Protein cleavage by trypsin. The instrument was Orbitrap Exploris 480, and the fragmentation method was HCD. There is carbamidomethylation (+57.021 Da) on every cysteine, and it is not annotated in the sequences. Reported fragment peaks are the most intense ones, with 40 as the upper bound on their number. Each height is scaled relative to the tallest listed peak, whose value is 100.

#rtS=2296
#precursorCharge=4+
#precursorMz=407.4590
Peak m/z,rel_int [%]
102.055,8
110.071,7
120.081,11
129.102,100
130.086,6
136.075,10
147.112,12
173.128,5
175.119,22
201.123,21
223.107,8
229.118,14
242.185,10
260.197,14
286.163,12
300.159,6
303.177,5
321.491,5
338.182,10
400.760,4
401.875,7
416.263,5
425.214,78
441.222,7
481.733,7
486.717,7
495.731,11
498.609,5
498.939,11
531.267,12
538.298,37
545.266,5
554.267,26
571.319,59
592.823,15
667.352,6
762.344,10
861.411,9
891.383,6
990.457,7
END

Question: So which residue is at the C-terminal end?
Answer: Arginine, R.

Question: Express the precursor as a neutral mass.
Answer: The value is 1625.807 Da, the product of (m/z − 1.00728) and 4.

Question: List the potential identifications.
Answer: {"VEKKEDCTVISYR": "firm"}

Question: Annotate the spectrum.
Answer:
mz,ion
102.055,imm E
136.075,imm Y
175.119,y1
201.123,a2
229.118,b2
338.182,y2
425.214,y3
495.731,b8²⁺
538.298,y4
545.266,b9²⁺
990.457,b8

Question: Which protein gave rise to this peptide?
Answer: Alanine racemase (alr, A0A6N2WA54, Bacteroides intestinalis), residues 280 to 292 (shared; other genes: 4).

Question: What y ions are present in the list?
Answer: y1, y2, y3 and y4.